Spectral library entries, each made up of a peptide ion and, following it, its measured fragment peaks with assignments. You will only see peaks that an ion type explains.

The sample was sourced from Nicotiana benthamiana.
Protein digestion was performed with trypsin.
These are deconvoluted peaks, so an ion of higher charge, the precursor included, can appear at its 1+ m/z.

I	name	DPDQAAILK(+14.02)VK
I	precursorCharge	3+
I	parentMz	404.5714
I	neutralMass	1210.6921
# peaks
> 129.102, 46 y1-H2O
> 130.086, 31 y1-NH3
> 147.113, 48 y1
> 185.092, 29 a2
> 213.087, 13 b2
> 246.181, 8 y2
> 388.292, 13 y3
> 412.182, 7 internal-PDQA
> 456.173, 9 b4
> 483.220, 8 internal-PDQAA
> 501.375, 53 y4
> 527.209, 13 b5
> 598.247, 7 b6
> 614.459, 38 y5
> 685.496, 30 y6
> 756.534, 26 y7
> 807.393, 100 b8-NH3
> 867.567, 29 y8-NH3
> 999.620, 25 y9
Chance of being right: 0.90